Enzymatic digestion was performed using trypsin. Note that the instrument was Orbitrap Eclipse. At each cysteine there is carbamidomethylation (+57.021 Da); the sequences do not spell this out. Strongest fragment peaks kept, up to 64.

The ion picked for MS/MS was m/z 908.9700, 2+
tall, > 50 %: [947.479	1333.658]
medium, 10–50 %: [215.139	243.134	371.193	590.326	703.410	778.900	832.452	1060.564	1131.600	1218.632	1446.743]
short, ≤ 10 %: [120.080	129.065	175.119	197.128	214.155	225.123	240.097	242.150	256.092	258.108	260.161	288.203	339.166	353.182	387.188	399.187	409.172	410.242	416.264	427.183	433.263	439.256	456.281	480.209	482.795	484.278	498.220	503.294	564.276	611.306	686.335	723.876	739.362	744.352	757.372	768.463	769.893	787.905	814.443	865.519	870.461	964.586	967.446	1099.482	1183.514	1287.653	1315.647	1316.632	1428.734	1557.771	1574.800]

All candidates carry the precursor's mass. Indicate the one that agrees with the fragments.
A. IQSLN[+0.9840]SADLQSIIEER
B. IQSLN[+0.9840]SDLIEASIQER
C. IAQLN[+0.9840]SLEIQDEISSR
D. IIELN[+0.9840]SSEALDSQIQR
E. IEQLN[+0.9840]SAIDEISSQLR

E, i.e. IEQLN[+0.9840]SAIDEISSQLR. b and y ions with a match: 2 for A, 2 for B, 3 for C, 2 for D and 22 for E.

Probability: 99%
Ions assigned: 175.119 y1 | 214.155 int QL-CO | 215.139 a2 | 225.123 b2-H2O | 240.097 int EQ-H2O | 242.150 int QL | 243.134 b2 | 258.108 int EQ | 288.203 y2 | 353.182 b3-H2O | 371.193 b3 | 387.188 int LN[+0.9840]SA | 416.264 y3 | 456.281 a4 | 484.278 b4 | 503.294 y4 | 590.326 y5 | 686.335 b6 | 703.410 y6 | 723.876 y13^2+ | 739.362 b7-H2O | 757.372 b7 | 778.900 y14-H2O^2+ | 787.905 y14^2+ | 814.443 y7-H2O | 832.452 y7 | 870.461 b8 | 947.479 y8 | 1060.564 y9 | 1131.600 y10 | 1218.632 y11 | 1315.647 y12-H2O | 1316.632 y12-NH3 | 1333.658 y12 | 1428.734 y13-H2O | 1446.743 y13 | 1557.771 y14-NH3 | 1574.800 y14